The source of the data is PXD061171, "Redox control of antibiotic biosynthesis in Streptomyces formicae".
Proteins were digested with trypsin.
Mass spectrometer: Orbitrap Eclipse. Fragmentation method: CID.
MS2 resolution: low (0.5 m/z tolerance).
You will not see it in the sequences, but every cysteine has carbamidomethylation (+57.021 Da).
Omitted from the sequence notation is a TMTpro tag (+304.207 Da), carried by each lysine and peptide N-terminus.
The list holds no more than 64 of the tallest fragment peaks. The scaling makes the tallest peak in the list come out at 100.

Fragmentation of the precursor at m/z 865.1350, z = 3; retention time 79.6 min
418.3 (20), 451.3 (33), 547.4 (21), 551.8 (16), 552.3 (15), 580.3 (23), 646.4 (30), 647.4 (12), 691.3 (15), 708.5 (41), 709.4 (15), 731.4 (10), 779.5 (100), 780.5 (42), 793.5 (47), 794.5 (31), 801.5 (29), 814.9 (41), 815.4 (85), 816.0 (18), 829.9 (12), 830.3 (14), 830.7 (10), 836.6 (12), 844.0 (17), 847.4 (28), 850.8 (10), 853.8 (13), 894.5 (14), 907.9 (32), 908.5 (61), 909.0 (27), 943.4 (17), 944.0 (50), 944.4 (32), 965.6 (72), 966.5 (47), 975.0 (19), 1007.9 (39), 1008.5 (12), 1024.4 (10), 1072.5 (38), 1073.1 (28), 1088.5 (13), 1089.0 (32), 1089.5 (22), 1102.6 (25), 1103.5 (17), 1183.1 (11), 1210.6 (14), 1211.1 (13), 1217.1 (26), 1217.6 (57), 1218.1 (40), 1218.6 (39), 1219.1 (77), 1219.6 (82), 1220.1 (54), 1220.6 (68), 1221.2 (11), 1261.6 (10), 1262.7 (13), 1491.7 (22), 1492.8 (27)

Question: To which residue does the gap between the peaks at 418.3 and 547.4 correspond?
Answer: Spacing 129.1 -> glutamate (E), residue mass 129.0.

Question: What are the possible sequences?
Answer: IEVFAPTAGATEHWAQEK (confident, 99%)

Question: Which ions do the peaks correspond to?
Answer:
418.3,b1
451.3,y1
547.4,b2
580.3,y2
646.4,b3
647.4,b3 M+1
708.5,y3
709.4,y3 M+1
779.5,y4
780.5,y4 M+1
793.5,b4
794.5,b4 M+1
815.4,b13++
836.6,a5
908.5,b14++
944.0,b15++
965.6,y5
966.5,y5 M+1
1007.9,b16++
1024.4,y16++
1072.5,b17++
1089.0,y17++
1102.6,y6
1103.5,y6 M+1
1261.6,b10
1491.7,b12

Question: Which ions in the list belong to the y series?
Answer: y1, y2, y3, y4, y5, y6, y16 and y17.